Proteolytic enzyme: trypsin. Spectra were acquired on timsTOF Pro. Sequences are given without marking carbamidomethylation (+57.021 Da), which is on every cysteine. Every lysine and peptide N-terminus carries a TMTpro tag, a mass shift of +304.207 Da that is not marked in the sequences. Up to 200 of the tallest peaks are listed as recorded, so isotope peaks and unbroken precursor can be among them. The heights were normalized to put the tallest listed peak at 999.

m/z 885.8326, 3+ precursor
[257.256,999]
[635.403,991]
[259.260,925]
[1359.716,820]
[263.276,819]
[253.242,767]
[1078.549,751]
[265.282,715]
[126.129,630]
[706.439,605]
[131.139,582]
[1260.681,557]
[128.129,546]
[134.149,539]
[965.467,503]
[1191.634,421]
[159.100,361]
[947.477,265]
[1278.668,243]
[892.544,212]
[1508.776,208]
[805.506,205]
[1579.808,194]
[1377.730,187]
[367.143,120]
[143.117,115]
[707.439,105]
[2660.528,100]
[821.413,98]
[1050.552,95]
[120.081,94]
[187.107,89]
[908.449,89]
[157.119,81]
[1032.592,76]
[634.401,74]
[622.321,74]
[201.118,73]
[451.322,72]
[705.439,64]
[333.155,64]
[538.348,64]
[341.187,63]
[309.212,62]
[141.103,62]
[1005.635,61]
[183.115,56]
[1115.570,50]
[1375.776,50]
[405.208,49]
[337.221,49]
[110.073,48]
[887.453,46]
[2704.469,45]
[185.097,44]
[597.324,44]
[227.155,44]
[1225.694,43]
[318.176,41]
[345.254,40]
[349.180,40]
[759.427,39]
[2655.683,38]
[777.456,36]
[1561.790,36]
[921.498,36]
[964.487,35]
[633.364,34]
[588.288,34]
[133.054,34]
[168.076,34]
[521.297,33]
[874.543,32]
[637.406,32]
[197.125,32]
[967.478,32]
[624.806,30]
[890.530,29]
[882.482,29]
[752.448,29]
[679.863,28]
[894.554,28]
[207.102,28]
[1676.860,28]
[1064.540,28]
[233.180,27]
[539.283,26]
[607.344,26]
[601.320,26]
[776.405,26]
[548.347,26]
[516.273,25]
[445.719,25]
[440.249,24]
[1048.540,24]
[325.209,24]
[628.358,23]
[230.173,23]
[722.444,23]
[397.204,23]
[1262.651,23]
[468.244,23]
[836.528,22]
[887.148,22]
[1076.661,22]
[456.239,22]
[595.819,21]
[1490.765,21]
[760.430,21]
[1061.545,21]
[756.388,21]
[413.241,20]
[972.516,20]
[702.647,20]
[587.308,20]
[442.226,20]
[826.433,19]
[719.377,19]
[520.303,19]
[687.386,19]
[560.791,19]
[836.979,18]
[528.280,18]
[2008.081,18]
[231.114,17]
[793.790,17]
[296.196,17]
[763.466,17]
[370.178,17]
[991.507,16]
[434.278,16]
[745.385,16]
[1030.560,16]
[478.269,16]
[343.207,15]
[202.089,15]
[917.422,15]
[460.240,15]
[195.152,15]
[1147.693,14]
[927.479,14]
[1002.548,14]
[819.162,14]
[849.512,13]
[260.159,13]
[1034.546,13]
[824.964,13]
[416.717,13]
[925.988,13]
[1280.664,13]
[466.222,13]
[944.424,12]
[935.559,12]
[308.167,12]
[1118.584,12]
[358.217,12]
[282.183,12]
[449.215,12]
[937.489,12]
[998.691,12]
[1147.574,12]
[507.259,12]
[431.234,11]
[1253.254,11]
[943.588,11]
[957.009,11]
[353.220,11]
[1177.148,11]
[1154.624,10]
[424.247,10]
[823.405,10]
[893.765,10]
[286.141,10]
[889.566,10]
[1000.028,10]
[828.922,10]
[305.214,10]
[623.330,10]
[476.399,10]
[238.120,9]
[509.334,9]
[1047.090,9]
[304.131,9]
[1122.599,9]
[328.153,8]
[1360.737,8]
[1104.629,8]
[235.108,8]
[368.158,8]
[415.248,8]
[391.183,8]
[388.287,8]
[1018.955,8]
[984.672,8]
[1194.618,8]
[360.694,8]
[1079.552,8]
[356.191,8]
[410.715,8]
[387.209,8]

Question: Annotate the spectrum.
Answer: 126.129 (reporter) | 128.129 (reporter) | 131.139 (reporter) | 134.149 (reporter) | 187.107 (int(SV)) | 305.214 (cleaved tag) | 387.209 (int(MAAL)) | 431.234 (int(ISVM)) | 451.322 (y1) | 521.297 (b2) | 538.348 (y2) | 635.403 (y3) | 706.439 (y4) | 707.439 (y4 isotope) | 805.506 (y5) | 821.413 (b4) | 874.543 (y6-H2O) | 892.544 (y6) | 908.449 (b5) | 965.467 (b6) | 1005.635 (y7) | 1050.552 (a7) | 1076.661 (y8) | 1078.549 (b7) | 1079.552 (b7 isotope) | 1147.693 (y9) | 1191.634 (b8) | 1260.681 (b9-H2O) | 1278.668 (b9) | 1359.716 (b10-H2O) | 1377.730 (b10) | 1490.765 (b11-H2O) | 1508.776 (b11) | 1561.790 (b12-H2O) | 1579.808 (b12)

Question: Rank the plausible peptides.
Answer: ESWNSGIISVMAALSVAPSK, firm

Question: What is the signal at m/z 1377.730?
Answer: The ion b10 accounts for m/z 1377.730: the first 10 residues (ESWNSGIISV), charge 1+.

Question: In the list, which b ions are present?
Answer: b2, b4, b5, b6, b7, b8, b9, b10, b11 and b12.